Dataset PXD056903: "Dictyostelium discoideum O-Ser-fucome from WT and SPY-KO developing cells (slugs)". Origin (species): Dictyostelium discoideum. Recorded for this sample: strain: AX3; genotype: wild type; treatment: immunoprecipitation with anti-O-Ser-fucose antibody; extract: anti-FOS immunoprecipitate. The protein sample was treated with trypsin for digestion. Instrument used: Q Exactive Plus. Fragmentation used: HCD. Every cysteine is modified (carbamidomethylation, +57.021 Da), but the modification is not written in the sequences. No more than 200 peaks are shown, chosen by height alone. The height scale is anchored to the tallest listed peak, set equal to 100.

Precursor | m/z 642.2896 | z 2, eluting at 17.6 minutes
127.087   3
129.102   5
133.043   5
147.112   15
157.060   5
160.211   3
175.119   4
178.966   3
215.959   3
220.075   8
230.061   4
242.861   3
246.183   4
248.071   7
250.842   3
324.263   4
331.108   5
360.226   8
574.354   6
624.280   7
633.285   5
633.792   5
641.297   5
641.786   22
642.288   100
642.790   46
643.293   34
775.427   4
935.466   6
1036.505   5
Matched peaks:
m/z 642.288: precursor 2+
m/z 642.790: precursor 2+ isotope
m/z 643.293: precursor 2+ 2nd isotope
m/z 147.112: y1
m/z 360.226: y3
m/z 220.075: a2
m/z 248.071: b2
m/z 935.466: y8
m/z 574.354: y5
m/z 133.043: a1
m/z 129.102: y1-H2O
m/z 331.108: b3-H2O
m/z 633.285: precursor-H2O 2+
m/z 1036.505: y9
m/z 633.792: precursor-H2O 2+ isotope
m/z 230.061: b2-H2O
m/z 775.427: y7
m/z 246.183: y2
Match: CSTCNSTLNVK
Confidence: 99%
Explained intensity: 81%
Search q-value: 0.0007
Organism: Dictyostelium discoideum